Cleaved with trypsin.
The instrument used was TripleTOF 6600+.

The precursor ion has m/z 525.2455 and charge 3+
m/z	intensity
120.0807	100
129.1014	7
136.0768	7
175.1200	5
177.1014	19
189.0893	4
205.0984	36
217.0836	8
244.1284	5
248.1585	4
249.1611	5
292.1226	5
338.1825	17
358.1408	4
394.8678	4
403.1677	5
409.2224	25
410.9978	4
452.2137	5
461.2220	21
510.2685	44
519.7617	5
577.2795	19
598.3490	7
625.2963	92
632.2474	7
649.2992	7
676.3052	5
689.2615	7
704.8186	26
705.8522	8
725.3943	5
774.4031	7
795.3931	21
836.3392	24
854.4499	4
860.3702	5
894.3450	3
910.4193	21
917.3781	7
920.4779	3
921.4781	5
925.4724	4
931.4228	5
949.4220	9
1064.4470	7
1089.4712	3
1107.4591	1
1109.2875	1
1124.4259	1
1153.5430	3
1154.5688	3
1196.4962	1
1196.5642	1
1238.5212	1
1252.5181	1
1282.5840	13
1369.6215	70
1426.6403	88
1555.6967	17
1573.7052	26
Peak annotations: F immonium (120.0807), Y immonium (136.0768), y1 (175.1200), a2 (177.1014), b2 (205.0984), internal DK (244.1284), y2 (338.1825), b4-H2O (403.1677), y3 (409.2224), y4 (510.2685), y9^2+ (519.7617), y10^2+ (577.2795), y5 (625.2963), y12-H2O^2+ (676.3052), y13-H2O^2+ (704.8186), y7 (795.3931), b8 (836.3392), y8 (910.4193), b9-H2O (931.4228), b9 (949.4220), b10 (1064.4470), y10 (1153.5430), y11 (1282.5840), y12 (1369.6215), y13 (1426.6403), parent (1573.7052)
Candidates, best first:
* FGSEDKDGIDTAYR | very likely, 90%
PTMs: none; Formula: C67H100N18O26; Mass error: +5.7 ppm; Cleavages seen: 13 of 13; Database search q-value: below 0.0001; Neutral mass: 1572.715 Da; Order not shown by the fragments: none